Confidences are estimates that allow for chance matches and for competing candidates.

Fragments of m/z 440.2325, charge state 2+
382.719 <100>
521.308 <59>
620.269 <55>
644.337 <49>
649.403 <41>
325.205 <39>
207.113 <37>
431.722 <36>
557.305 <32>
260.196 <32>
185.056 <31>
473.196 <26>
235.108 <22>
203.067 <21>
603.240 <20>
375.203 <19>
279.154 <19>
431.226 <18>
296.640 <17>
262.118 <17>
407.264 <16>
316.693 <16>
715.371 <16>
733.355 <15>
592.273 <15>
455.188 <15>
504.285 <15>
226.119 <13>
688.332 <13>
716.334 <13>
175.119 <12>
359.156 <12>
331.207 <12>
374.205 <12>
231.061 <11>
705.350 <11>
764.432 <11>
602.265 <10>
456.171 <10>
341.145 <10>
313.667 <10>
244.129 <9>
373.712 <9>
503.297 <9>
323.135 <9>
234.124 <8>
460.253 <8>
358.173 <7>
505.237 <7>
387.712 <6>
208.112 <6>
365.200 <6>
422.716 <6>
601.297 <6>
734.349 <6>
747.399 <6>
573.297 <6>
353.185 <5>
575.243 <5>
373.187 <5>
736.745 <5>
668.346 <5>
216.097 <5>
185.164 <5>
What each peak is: 260.196 [y2 +LK], 407.264 [y3 +F], 521.308 [y4 +N], 649.403 [y5 +K], 325.205 [y5²⁺], 764.432 [y6 +D], 382.719 [y6²⁺], 231.061 [b2 +DD], 359.156 [b3 +K], 473.196 [b4 +N], 620.269 [b5 +F], 733.355 [b6 +L], 503.297 [y4-H2O], 504.285 [y4-NH3], 316.693 [y5-NH3²⁺], 747.399 [y6-NH3], 373.712 [y6-H2O²⁺], 374.205 [y6-NH3²⁺], 341.145 [b3-H2O], 455.188 [b4-H2O], 456.171 [b4-NH3], 603.240 [b5-NH3], 358.173 [b6-H2O²⁺], 203.067 [a2], 592.273 [a5], 431.226 [parent-H2O²⁺], 431.722 [parent-NH3²⁺], 234.124 [int. NF-CO], 244.129 [int. DK], 262.118 [int. NF], 375.203 [int. NFL], 505.237 [int. DKNF]
Leading candidate: DDKNFLK (prob. 99%)
Formula: C39H62N10O13
Calculated monoisotopic mass: 878.4498 Da
Precursor error: +0.8 ppm
Cleavages seen: 6 of 6
Protein: Succinate dehydrogenase flavoprotein subunit (frdA, O66855)
Stretches of unproven order: none
Likely co-fragmented peptide: YASPEGVR/2 at m/z 439.72, with 175.119 [y1], 235.108 [b2], 331.207 [y3], 460.253 [y4], 557.305 [y5], 644.337 [y6], 715.371 [y7]

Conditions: This one is from Aquifex aeolicus. The protease used was trypsin. The peptide ions were fragmented by HCD; the mass spectrometer was Q Exactive.